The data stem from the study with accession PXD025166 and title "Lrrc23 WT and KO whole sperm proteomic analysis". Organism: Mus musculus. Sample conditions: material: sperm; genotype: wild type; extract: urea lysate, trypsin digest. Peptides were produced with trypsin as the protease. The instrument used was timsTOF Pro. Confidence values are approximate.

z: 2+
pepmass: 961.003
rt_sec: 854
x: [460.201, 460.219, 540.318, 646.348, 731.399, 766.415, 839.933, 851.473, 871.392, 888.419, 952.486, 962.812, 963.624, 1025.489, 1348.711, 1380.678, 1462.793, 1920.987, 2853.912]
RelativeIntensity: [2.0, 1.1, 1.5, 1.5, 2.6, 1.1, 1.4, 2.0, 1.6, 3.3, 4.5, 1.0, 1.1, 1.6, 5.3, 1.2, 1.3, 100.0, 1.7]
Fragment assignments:
| m/z | ion |
|---|---|
| 888.42 | y7 |
| 1025.49 | y8 |
| 1348.71 | y11 |
| 731.40 | y12 2+ |
| 460.20 | b4 |
| 871.39 | y7-NH3 |
| 952.49 | precursor-NH3 2+ |
| 1920.99 | precursor |
Suggested sequence: [+57.0215]-SVSELPILHQDWLNGR
Assignment confidence: 0.35
Alternatives: something unlisted, probability 0.65
Observed mass: 1919.991 Da